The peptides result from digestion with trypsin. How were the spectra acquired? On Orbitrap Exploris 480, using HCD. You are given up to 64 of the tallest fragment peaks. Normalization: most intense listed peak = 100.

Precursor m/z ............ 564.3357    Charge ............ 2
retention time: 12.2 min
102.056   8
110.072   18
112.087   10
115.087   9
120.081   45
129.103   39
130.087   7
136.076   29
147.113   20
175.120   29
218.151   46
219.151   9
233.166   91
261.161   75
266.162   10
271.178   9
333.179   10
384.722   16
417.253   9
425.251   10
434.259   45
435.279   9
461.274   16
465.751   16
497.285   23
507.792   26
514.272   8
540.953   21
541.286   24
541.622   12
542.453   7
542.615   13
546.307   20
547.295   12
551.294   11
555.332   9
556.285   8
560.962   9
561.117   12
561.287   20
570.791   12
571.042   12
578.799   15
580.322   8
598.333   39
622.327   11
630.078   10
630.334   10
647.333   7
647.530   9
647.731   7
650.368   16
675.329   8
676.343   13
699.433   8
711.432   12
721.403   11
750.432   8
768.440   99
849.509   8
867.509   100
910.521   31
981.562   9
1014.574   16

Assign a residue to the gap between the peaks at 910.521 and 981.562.
The distance between the peaks is 71.041, which fits the residue mass of alanine (A), 71.037.

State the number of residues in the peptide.
Length: 10 residues.

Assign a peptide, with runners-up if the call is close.
* LFVGIHKDAK [99%]

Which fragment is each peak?
147.113,y1
218.151,y2
333.179,y3
461.274,y4
598.333,y5
768.440,y7
384.722,y7++
867.509,y8
434.259,y8++
1014.574,y9
507.792,y9++
261.161,b2
417.253,b4
910.521,b8
981.562,b9
129.103,y1-H2O
130.087,y1-NH3
580.322,y5-H2O
750.432,y7-H2O
425.251,y8-H2O++
233.166,a2
555.332,precursor-H2O++
266.162,internal HK
110.072,imm(H)
120.081,imm(F)

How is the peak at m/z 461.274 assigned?
The identity of the m/z 461.274 peak is y4: the last 4 residues (KDAK), charge 1+.